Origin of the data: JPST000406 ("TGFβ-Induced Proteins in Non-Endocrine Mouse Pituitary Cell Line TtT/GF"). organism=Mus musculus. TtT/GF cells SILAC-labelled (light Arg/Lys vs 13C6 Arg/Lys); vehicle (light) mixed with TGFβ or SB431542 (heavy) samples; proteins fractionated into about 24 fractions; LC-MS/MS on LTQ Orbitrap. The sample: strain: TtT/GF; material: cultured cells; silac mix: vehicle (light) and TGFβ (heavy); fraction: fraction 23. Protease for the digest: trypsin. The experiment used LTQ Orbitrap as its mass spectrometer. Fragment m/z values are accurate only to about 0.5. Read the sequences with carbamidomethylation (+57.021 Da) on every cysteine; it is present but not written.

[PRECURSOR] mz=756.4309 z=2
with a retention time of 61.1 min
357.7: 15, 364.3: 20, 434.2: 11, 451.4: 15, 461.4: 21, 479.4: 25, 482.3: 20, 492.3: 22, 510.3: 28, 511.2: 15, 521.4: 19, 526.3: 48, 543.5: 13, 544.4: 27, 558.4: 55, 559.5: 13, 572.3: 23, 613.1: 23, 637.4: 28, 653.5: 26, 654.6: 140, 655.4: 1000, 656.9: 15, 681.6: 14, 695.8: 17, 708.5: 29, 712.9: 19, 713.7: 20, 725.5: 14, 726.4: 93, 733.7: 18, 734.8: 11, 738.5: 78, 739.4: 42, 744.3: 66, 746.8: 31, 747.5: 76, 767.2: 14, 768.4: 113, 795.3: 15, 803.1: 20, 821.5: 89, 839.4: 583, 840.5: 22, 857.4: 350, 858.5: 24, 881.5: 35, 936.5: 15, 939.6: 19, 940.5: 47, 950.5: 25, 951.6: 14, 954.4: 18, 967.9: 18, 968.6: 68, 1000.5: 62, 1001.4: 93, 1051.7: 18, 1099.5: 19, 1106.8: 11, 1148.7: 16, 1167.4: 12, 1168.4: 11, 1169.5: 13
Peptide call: ASGTGGLSLLPPPPGGK(+6)
How sure: probable
Mods: a heavy SILAC label on K17
Precursor mass error: +1.4 ppm
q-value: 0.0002
Organism: Mus musculus
Stretches of unproven order: A1-L7, P13-K17
Matched peaks:
* 461.4 = y5
* 526.3 = b7-H2O
* 544.4 = b7
* 558.4 = y6
* 559.5 = y6 iso1
* 637.4 = y7-H2O
* 655.4 = y7
* 726.4 = b9-H2O
* 744.3 = b9
* 747.5 = p-H2O(2+)
* 768.4 = y8
* 839.4 = b10-H2O
* 840.5 = b10-H2O iso1
* 857.4 = b10
* 858.5 = b10 iso1
* 881.5 = y9
* 950.5 = y10-H2O
* 968.6 = y10